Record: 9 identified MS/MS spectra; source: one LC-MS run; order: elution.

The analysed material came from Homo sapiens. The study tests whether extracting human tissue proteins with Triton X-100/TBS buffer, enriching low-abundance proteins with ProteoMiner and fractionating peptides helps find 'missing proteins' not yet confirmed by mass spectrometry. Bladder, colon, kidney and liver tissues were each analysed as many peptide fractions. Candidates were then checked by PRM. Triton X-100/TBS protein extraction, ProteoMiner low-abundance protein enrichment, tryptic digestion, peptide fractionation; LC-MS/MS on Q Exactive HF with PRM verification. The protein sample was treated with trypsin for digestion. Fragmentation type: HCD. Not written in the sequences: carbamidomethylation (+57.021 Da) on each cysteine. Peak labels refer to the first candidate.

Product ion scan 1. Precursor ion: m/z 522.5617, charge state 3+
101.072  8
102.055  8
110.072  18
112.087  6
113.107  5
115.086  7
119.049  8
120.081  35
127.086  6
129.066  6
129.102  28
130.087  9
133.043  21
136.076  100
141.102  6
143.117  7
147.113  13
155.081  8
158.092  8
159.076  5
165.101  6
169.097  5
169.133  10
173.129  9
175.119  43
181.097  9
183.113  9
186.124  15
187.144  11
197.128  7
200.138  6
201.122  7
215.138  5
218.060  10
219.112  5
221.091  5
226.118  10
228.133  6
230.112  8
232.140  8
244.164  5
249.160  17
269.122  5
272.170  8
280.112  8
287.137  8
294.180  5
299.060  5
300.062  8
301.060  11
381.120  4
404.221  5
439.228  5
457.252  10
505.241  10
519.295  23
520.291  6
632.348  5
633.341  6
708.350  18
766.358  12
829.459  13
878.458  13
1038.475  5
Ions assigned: y1 +R (175.119), y2 +P (272.170), y4 +GQ (457.252), y7 +GGH (708.350), y9 +GL (878.458), y10 +C (1038.475), b2 +YG (221.091), b3 +C (381.120), y1-NH3 (158.092), internal GLG (228.133), imm Q (101.072), imm H (110.072), imm R-NH3 (112.087), imm F (120.081), imm C(cam) (133.043), imm Y (136.076)
Possible identities:
1. YGCFCGLGGHGQPR: secure
Intensity explained: 43%
Organism: Homo sapiens
Measured neutral mass: 1564.663 Da

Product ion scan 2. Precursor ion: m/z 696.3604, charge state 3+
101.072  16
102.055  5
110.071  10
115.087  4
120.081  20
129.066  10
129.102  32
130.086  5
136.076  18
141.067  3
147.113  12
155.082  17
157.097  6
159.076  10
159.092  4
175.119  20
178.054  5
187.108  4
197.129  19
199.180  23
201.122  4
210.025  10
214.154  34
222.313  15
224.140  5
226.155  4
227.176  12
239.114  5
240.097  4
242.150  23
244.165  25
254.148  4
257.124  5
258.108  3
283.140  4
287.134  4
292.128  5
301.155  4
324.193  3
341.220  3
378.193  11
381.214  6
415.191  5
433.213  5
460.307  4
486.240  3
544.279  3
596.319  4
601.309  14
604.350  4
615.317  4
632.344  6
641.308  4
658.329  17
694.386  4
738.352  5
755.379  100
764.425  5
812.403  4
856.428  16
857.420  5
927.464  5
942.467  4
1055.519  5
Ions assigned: y1 +R (175.119), y4 +NSG (433.213), y6 +PA (601.309), y6++ (301.155), y7 +G (658.329), y8 +P (755.379), y8++ (378.193), y9 +T (856.428), y10 +A (927.464), y11 +Q (1055.519), b2 +QI (242.150), b3 +V (341.220), b6 +GYA (632.344), y5-H2O (486.240), y7-NH3 (641.308), y8-NH3 (738.352), b2-H2O (224.140), b3-NH3 (324.193), b4-NH3 (381.214), b5-NH3 (544.279), b6-NH3 (615.317), a1 (101.072), a2 (214.154), internal VG-CO (129.102), internal GT-H2O (141.067), internal PG (155.082), internal VG (157.097), internal GT (159.076), internal QQ (257.124), internal PAN (283.140), internal GTQ (287.134), internal GYA (292.128), internal GTQQ (415.191), imm Y (136.076)
Possible identities:
1. QIVGYAIGTQQATPGPANSGR picked at isotope +1: probable
Intensity explained: 64%
Organism: Homo sapiens
Measured neutral mass: 2086.059 Da (M+1 peak)

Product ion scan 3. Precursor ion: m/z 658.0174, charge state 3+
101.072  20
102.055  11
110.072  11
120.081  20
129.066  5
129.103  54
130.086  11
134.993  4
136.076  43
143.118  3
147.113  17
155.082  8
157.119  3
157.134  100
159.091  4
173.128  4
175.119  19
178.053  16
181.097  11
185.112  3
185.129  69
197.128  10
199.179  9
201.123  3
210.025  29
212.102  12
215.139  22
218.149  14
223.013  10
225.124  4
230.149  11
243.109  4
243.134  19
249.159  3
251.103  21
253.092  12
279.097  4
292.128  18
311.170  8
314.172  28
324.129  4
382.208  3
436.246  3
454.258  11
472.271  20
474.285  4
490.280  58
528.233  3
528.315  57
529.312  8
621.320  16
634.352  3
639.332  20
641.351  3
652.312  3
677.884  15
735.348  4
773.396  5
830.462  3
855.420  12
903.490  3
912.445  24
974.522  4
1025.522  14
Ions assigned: y1 +K (147.113), y2 +A (218.149), y5 +PNV (528.315), y8 +PDD (855.420), y9 +G (912.445), y10 +L (1025.522), y14++ (773.396), b2 +AL (185.129), b3 +E (314.172), y1-H2O (129.103), y1-NH3 (130.086), y2-NH3 (201.123), a2 (157.134), internal GP (155.082), internal PN (212.102), internal LE-CO (215.139), internal LE-H2O (225.124), internal TK (230.149), internal LE (243.134), internal YQ (292.128), internal PNV (311.170), internal PNVA (382.208), imm Q (101.072), imm E (102.055), imm Y (136.076)
Possible identities:
1. ALEIYQTKLGPDDPNVAK: secure
Intensity explained: 60%
Organism: Homo sapiens
Measured neutral mass: 1971.030 Da

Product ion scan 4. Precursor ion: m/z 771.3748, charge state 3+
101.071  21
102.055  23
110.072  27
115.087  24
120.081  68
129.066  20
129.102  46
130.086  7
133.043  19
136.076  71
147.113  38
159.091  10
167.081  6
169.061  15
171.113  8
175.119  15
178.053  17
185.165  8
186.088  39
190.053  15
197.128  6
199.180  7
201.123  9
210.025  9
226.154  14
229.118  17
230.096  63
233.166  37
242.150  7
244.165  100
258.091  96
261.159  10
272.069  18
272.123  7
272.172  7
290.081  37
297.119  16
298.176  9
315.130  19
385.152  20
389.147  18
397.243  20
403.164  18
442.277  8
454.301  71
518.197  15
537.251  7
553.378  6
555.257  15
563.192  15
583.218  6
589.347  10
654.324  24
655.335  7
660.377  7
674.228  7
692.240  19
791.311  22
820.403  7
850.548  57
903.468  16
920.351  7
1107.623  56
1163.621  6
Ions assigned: y1 +K (147.113), y2 +P (244.165), y4 +PL (454.301), y5 +V (553.378), y8 +PSL (850.548), y10 +PC (1107.623), b2 +EC (290.081), b3 +I (403.164), b4 +C (563.192), b5 +E (692.240), b6 +V (791.311), b7 +E (920.351), y1-H2O (129.102), y1-NH3 (130.086), y2-H2O (226.154), b2-H2O (272.069), b3-H2O (385.152), b5-H2O (674.228), a1 (102.055), internal EGQ-H2O (297.119), internal PSL (298.176), internal EGQ (315.130), internal CEV (389.147), internal PSLV (397.243), internal PCPSL (555.257), internal PCPSLV (654.324), imm Q (101.071), imm C(cam) (133.043)
Possible identities:
1. ECICEVEGQVPCPSLVPLPK picked at isotope +1: probable
Intensity explained: 51%
Organism: Homo sapiens
Measured neutral mass: 2311.103 Da (M+1 peak)

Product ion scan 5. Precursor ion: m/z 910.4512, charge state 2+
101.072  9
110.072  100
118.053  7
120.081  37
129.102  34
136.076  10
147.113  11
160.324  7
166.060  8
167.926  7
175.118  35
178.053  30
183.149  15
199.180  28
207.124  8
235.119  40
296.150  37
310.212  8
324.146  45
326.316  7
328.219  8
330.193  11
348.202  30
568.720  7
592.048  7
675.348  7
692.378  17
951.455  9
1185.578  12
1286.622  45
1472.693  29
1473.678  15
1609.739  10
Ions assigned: y1 +R (175.118), y6 (692.378), y8 +CV (951.455), y10 +SF (1185.578), y11 +T (1286.622), y12 +W (1472.693), y13 +H (1609.739), b3 +LPH (348.202), y6-NH3 (675.348), b3-H2O (330.193), a2 (183.149), internal PH-CO (207.124), internal PH (235.119), internal HW-CO (296.150), internal HW (324.146), imm H (110.072), imm F (120.081), imm Y (136.076)
Possible identities:
1. LPHWTSFCVPYSAVR: secure
Intensity explained: 72%
Organism: Homo sapiens
Measured neutral mass: 1818.888 Da

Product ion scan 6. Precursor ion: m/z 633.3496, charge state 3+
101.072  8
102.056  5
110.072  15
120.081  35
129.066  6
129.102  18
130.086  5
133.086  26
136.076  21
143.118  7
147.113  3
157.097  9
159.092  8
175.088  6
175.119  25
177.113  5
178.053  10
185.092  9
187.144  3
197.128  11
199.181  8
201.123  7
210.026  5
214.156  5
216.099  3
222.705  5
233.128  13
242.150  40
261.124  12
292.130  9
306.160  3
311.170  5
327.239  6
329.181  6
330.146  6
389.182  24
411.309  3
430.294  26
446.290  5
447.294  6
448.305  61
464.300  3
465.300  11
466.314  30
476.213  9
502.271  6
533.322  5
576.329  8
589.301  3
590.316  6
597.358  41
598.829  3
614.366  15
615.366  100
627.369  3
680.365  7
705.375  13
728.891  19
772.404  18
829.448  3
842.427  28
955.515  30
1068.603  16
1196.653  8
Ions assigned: y1 +R (175.119), y4 +CLK (576.329), y5 +E (705.375), y6 +H (842.427), y7 +L (955.515), y8 +I (1068.603), y9 +Q (1196.653), y9++ (598.829), y10++ +Y (680.365), y11++ +P (728.891), y12++ +S (772.404), b2 +AG (129.066), b3 +L (242.150), y9-NH3++ (590.316), a2 (101.072), a3 (214.156), internal PYQ (389.182), internal SPYQ (476.213), imm E (102.056), imm H (110.072), imm Y (136.076)
Possible identities:
1. AGLLSPYQILHECLKR: secure
Intensity explained: 36%
Organism: Homo sapiens
Measured neutral mass: 1897.027 Da

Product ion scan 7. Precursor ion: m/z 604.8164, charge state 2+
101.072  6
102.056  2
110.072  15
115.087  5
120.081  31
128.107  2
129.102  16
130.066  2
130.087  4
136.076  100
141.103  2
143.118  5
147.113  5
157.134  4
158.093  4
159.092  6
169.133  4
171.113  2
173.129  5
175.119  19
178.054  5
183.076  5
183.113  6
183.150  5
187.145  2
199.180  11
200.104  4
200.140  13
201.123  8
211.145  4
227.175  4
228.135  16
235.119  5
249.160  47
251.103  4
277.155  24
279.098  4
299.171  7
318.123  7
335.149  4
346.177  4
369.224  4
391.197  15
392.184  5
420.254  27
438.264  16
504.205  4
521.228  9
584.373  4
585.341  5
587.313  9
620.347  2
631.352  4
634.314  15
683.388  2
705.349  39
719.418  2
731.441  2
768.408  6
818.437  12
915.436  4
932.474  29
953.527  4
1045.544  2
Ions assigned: y1 +R (175.119), y2 +C (335.149), y3 +W (521.228), y4 +L (634.314), y5 +A (705.349), y6 +I (818.437), y7 +N (932.474), b2 +YL (277.155), b3 +N (391.197), y1-NH3 (158.093), y2-NH3 (318.123), y3-NH3 (504.205), a2 (249.160), internal LN-CO (200.140), internal LN (228.135), internal NIA (299.171), imm Y (136.076), imm W (159.092)
Possible identities:
1. YLNIALWCR: secure
Intensity explained: 57%
Organism: Homo sapiens
Measured neutral mass: 1207.618 Da

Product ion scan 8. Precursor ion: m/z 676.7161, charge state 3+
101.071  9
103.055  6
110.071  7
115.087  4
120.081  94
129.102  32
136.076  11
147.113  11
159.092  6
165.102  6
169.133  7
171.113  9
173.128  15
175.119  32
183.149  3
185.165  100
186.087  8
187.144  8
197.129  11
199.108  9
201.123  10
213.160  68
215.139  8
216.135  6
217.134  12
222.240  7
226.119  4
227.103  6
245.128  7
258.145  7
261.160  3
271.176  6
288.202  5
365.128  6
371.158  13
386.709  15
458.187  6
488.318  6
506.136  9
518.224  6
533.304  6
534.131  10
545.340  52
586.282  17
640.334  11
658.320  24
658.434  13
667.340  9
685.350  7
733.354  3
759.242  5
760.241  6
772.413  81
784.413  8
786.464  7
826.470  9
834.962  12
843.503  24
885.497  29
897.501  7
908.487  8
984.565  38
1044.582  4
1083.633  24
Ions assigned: y1 +R (175.119), y2 +L (288.202), y6 (772.413), y6++ (386.709), y7 +L (885.497), y8 +V (984.565), y9 +V (1083.633), y15++ (834.962), y16++ +F (908.487), b2 +VI (213.160), y2-NH3 (271.176), a2 (185.165), internal PT-CO (171.113), internal PT (199.108), internal SK (216.135), internal FP-CO (217.134), internal FP (245.128), internal IF (261.160), internal PTGD (371.158), internal PTGDS (458.187), internal PTGDSK (586.282), imm F (120.081)
Possible identities:
1. VIFPTGDSKVVLPCNLLR: probable
Intensity explained: 59%
Organism: Homo sapiens
Measured neutral mass: 2027.126 Da

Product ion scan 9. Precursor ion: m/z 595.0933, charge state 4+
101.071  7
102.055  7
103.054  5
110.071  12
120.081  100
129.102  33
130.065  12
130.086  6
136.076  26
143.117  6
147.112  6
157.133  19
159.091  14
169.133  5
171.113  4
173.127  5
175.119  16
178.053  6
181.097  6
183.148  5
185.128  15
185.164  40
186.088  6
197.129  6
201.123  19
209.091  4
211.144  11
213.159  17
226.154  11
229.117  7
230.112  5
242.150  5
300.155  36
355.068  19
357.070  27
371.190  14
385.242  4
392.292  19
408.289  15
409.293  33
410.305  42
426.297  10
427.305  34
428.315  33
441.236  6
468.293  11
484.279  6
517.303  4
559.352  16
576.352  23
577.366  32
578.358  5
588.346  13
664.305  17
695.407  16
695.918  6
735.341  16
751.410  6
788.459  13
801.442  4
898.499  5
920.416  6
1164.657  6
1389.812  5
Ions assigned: y1 +R (175.119), y5 (517.303), y6 +A (588.346), y8 +SL (788.459), y11 +TFK (1164.657), y13 +PK (1389.812), y13++ (695.407), b2 +VL (213.159), y14-NH3++ (751.410), a2 (185.164), internal LAD (300.155), internal ADLA (371.190), imm E (102.055), imm F (120.081), imm Y (136.076)
Possible identities:
1. VLADLAIYEPKTFKSLAALASR: probable
Intensity explained: 34%
Organism: Homo sapiens
Measured neutral mass: 2376.344 Da